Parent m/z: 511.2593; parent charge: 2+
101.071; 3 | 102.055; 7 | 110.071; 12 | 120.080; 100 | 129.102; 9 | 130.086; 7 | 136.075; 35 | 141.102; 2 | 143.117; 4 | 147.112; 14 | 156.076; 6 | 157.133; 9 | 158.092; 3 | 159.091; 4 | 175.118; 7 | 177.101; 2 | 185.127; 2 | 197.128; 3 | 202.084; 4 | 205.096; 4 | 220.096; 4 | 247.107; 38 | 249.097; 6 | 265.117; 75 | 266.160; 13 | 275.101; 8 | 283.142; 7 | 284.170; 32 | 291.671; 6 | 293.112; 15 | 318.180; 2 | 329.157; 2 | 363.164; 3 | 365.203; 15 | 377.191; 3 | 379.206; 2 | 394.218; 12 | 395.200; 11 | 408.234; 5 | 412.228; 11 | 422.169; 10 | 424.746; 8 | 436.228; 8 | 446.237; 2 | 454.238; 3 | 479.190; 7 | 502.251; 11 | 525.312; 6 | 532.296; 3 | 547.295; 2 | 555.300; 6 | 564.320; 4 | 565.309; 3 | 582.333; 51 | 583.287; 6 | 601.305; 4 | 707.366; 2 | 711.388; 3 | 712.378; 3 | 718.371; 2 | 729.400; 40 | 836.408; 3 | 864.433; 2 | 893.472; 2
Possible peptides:
#1 EYFGIQHK: firm
Modifications: none | Formula: C48H68N12O13 | Theoretical neutral mass: 1020.5029 Da | Error: +1.1 ppm | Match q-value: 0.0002 | Precursor neutral mass: 1020.504 Da | Order not fixed by the main ion series: E1-Y2
Peak labels: 101.071 -> imm Q | 102.055 -> a1 | 110.071 -> imm H | 120.080 -> imm F | 129.102 -> y1-H2O | 130.086 -> y1-NH3 | 136.075 -> imm Y | 147.112 -> y1 | 177.101 -> FG-CO internal | 205.096 -> FG internal | 265.117 -> a2 | 266.160 -> y2-H2O | 275.101 -> b2-H2O | 284.170 -> y2 | 291.671 -> y5²⁺ | 293.112 -> b2 | 318.180 -> FGI internal | 365.203 -> y6²⁺ | 379.206 -> IQH internal | 394.218 -> y3-H2O | 395.200 -> y3-NH3 | 412.228 -> y3 | 422.169 -> b3-H2O | 436.228 -> GIQH internal | 446.237 -> FGIQ internal | 479.190 -> b4-H2O | 502.251 -> p-H2O²⁺ | 525.312 -> y4 | 565.309 -> y5-NH3 | 582.333 -> y5 | 712.378 -> y6-NH3 | 729.400 -> y6

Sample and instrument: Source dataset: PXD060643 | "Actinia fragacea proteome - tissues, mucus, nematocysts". Source species: Actinia fragacea. Proteins were proteolysed with trypsin. Spectrometer: Q Exactive HF.